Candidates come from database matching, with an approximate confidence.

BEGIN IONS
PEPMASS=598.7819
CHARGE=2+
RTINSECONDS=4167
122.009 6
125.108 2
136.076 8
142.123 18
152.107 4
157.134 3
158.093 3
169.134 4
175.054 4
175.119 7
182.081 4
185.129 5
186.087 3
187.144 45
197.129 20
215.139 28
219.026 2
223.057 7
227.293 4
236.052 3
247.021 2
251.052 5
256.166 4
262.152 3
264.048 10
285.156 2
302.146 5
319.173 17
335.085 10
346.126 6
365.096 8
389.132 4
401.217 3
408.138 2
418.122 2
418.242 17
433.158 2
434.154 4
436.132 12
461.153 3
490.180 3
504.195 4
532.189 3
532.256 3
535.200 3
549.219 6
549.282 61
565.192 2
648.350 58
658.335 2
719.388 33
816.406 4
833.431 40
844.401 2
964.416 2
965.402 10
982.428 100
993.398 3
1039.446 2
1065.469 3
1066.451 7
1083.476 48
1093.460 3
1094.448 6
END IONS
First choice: ITC(+45.99)NAVMVGSR
Probability correct: 0.99
Other contenders: none close
PTMs: methylthio (MMTS) blocking on C3
Calculated mass: 1195.5512 Da
Cleavages seen: 10 of 10
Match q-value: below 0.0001
Protein match: Mannosylglycoprotein endo-beta-mannosidase (EBM, Q75W54)
Species: Arabidopsis thaliana
Measured neutral mass: 1195.549 Da
Residues whose order the peaks leave open: none
Interpreted peaks: 158.093 is y(1)-NH3, 175.119 is y(1), 186.087 is NA internal, 187.144 is a(2), 197.129 is b(2)-H2O, 215.139 is b(2), 223.057 is TC(+45.99)-CO internal, 236.052 is C(+45.99)N-CO internal, 251.052 is TC(+45.99) internal, 262.152 is y(2), 264.048 is C(+45.99)N internal, 285.156 is NAV internal, 302.146 is y(3)-NH3, 319.173 is y(3), 335.085 is C(+45.99)NA internal, 346.126 is b(3)-H2O, 365.096 is TC(+45.99)N internal, 401.217 is y(4)-NH3, 418.242 is y(4), 434.154 is C(+45.99)NAV internal, 436.132 is TC(+45.99)NA internal, 461.153 is b(4)-NH3, 532.189 is b(5)-NH3, 532.256 is y(5)-NH3, 549.219 is b(5), 549.282 is y(5), 648.350 is y(6), 719.388 is y(7), 816.406 is y(8)-NH3, 833.431 is y(8), 964.416 is y(9)-H2O, 965.402 is y(9)-NH3, 982.428 is y(9), 1065.469 is y(10)-H2O, 1066.451 is y(10)-NH3, 1083.476 is y(10)

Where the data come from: The sample was taken from Arabidopsis thaliana. The sample: strain: Col-0; material: seedlings, 7-day-old; extract: streptavidin pull-down of biotinylated proteins, on-bead trypsin digest. Digestion protease: trypsin. These are HCD spectra acquired on Orbitrap Exploris 480.